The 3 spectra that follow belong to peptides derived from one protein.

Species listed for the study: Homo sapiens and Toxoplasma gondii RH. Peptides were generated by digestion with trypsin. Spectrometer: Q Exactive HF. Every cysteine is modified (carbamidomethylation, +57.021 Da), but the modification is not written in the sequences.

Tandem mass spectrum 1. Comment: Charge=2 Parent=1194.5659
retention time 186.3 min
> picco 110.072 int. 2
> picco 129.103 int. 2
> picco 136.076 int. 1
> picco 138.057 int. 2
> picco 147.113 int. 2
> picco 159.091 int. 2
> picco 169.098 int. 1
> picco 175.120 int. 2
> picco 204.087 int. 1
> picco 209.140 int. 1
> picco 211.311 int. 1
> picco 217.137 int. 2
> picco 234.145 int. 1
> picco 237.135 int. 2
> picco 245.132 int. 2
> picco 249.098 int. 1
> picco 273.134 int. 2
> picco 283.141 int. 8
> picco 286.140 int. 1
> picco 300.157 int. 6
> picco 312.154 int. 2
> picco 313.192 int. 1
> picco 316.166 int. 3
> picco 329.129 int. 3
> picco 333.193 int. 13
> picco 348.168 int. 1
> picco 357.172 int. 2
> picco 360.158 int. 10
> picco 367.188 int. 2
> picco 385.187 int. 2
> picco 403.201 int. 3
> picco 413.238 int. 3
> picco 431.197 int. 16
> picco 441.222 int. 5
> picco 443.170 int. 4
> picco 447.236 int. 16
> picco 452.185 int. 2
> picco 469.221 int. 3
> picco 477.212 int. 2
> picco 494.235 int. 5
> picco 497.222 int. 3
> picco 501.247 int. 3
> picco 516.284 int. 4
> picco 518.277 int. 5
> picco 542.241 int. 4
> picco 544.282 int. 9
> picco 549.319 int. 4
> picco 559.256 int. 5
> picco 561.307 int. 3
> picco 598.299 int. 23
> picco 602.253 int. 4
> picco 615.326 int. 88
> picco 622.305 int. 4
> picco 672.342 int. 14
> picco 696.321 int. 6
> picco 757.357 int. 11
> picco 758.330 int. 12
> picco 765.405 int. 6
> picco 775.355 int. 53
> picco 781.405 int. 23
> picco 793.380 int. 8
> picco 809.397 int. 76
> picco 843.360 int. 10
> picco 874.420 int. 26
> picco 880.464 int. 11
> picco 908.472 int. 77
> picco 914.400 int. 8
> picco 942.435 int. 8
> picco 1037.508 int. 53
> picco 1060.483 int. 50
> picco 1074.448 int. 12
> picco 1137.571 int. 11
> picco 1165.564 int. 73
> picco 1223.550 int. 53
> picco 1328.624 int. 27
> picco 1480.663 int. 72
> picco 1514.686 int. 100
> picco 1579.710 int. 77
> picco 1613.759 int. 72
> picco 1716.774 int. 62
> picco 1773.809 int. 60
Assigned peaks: {"1514.686": "b(13)", "615.326": "y(5)", "1579.710": "y(13)", "908.472": "b(8)", "809.397": "b(7)", "1165.564": "b(10)", "1480.663": "y(12)", "1613.759": "b(14)", "1716.774": "y(14)", "1773.809": "b(15)", "1037.508": "b(9)", "775.355": "y(6)", "1223.550": "y(10)", "1060.483": "y(9)", "1328.624": "b(11)", "874.420": "y(7)", "598.299": "y(5)-NH3", "781.405": "a(7)", "447.236": "y(3)", "431.197": "b(4)", "672.342": "b(6)", "333.193": "y(2)", "758.330": "y(6)-NH3", "1137.571": "a(10)", "360.158": "b(3)", "544.282": "b(5)", "283.141": "internal PAN", "914.400": "y(15)-NH3 2+", "300.157": "internal LDA", "518.277": "y(4)", "494.235": "internal QHVE", "443.170": "internal CPAN", "516.284": "a(5)", "316.166": "y(2)-NH3", "403.201": "a(4)", "469.221": "internal PANW", "501.247": "y(4)-NH3", "329.129": "internal CPA", "413.238": "internal LDAL", "217.137": "a(2)", "159.091": "W immonium", "245.132": "b(2)", "129.103": "y(1)-H2O", "237.135": "internal HV", "110.072": "H immonium", "147.113": "y(1)", "286.140": "internal GEV", "136.076": "Y immonium", "169.098": "internal PA", "209.140": "internal HV-CO"}
Putative IDs:
1. MLDALQHVEQYGEVCPANWK, firm, 99%

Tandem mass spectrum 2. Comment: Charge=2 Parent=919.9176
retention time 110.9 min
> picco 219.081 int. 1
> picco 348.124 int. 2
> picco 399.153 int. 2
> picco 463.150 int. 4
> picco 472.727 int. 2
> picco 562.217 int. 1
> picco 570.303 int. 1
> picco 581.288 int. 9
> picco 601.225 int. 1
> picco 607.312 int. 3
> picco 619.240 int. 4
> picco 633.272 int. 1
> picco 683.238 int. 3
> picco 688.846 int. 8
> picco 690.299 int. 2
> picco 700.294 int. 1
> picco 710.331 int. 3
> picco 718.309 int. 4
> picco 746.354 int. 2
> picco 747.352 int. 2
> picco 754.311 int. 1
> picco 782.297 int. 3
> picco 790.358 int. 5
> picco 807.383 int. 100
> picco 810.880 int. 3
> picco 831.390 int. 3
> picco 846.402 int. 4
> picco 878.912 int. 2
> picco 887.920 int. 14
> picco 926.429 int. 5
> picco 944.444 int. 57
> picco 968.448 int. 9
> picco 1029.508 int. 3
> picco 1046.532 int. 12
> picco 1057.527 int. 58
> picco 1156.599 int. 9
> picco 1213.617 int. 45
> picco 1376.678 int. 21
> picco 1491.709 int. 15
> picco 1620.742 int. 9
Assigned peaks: {"807.383": "y(7)", "1057.527": "y(9)", "944.444": "y(8)", "1213.617": "y(11)", "1376.678": "y(12)", "1491.709": "y(13)", "887.920": "prec-CH4SO 2+", "1156.599": "y(10)", "1620.742": "y(14)", "968.448": "b(9)-CH4SO", "581.288": "y(5)", "688.846": "y(12) 2+", "790.358": "y(7)-NH3", "926.429": "y(8)-H2O", "718.309": "b(7)-CH4SO", "463.150": "b(4)", "846.402": "y(15) 2+", "619.240": "b(6)-CH4SO", "810.880": "y(14) 2+", "710.331": "y(6)", "782.297": "b(7)", "683.238": "b(6)", "831.390": "b(8)-CH4SO", "607.312": "y(11) 2+", "746.354": "y(13) 2+", "399.153": "b(4)-CH4SO", "472.727": "y(8) 2+", "348.124": "b(3)", "219.081": "b(2)", "754.311": "a(7)", "633.272": "internal PEGMAF", "562.217": "b(5)-CH4SO"}
Putative IDs:
1. M[Oxidation]AEDYGVLHPEGMAFR, firm, 99%

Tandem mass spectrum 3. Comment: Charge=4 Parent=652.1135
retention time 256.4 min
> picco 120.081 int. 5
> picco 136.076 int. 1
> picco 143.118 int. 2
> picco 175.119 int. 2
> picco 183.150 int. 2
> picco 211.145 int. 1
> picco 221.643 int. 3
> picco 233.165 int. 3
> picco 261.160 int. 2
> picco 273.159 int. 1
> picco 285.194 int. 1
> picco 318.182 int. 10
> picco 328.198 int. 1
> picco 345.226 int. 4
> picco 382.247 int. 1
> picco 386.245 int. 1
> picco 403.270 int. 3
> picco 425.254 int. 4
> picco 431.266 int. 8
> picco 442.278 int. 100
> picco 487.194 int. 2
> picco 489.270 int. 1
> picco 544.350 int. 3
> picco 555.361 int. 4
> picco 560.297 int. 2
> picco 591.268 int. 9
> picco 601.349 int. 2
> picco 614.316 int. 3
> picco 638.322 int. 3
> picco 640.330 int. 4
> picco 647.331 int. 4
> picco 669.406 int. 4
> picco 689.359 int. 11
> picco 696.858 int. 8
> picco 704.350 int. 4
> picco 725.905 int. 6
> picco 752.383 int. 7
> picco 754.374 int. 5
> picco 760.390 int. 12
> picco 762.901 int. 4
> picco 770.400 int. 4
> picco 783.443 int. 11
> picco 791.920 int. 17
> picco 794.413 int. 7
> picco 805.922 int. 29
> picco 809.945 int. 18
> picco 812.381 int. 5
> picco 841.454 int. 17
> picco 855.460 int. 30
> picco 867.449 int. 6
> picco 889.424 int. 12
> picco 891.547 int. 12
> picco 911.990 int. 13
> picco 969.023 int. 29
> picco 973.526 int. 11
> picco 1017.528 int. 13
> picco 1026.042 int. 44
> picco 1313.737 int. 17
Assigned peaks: {"442.278": "y(4)", "1026.042": "b(18) 2+", "855.460": "b(15) 2+", "805.922": "b(14) 2+", "969.023": "b(17) 2+", "1313.737": "b(12)", "911.990": "b(16) 2+", "1017.528": "b(18)-NH3 2+", "783.443": "y(7)", "318.182": "b(3)", "431.266": "b(4)", "725.905": "b(13) 2+", "120.081": "F immonium", "345.226": "y(3)", "555.361": "y(5)", "669.406": "y(6)", "425.254": "y(4)-NH3", "221.643": "y(4) 2+", "233.165": "internal LF-CO", "544.350": "b(5)", "403.270": "a(4)", "175.119": "y(1)", "261.160": "internal LF", "183.150": "internal LP-CO", "143.118": "a(2)", "211.145": "internal LP", "489.270": "internal FLID", "328.198": "y(3)-NH3"}
Putative IDs:
1. GLFLIDKEGVLQHCVINNLPLGR, firm, 99%

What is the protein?
Peroxiredoxin (BN1205_006520, A0A0F7V741, Toxoplasma gondii).

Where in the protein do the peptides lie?
MAEDYGVLHPEGMAFR (111-126), GLFLIDKEGVLQHCVINNLPLGR (127-149), MLDALQHVEQYGEVCPANWK (157-176).

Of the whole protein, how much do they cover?
59 of 196 residues (30%).